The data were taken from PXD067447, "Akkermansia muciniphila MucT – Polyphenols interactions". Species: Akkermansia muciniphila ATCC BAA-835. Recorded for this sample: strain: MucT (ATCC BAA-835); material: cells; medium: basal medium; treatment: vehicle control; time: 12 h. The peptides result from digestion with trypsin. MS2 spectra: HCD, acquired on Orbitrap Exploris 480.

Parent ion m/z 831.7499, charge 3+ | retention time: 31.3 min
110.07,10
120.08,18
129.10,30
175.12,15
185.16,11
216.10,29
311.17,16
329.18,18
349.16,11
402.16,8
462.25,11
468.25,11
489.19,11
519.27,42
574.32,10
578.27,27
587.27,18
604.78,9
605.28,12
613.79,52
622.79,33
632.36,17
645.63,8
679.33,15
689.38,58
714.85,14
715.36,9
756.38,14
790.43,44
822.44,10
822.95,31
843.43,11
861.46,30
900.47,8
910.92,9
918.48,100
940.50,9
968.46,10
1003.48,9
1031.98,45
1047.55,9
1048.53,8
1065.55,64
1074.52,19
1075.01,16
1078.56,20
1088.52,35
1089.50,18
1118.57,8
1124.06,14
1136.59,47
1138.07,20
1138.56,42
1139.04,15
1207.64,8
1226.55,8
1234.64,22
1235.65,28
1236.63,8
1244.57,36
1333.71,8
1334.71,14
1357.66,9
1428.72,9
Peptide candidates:
- TNADSPKQTETAIAFGATGIGLC[+71.0371]R - likely
Precursor neutral mass: 2492.228 Da
Peaks accounted for: 120.08 -> imm F | 175.12 -> y1 | 216.10 -> b2 | 329.18 -> internal TGIG | 349.16 -> y2 | 402.16 -> b4 | 462.25 -> y3 | 489.19 -> b5 | 519.27 -> y4 | 578.27 -> b11-H2O++ | 587.27 -> b11++ | 613.79 -> b12-H2O++ | 622.79 -> b12++ | 632.36 -> y5 | 679.33 -> b13++ | 689.38 -> y6 | 714.85 -> b14++ | 790.43 -> y7 | 861.46 -> y8 | 900.47 -> y9-H2O | 918.48 -> y9 | 1047.55 -> y10-H2O | 1048.53 -> y10-NH3 | 1065.55 -> y10 | 1118.57 -> y11-H2O | 1136.59 -> y11 | 1244.57 -> b12 | 1357.66 -> b13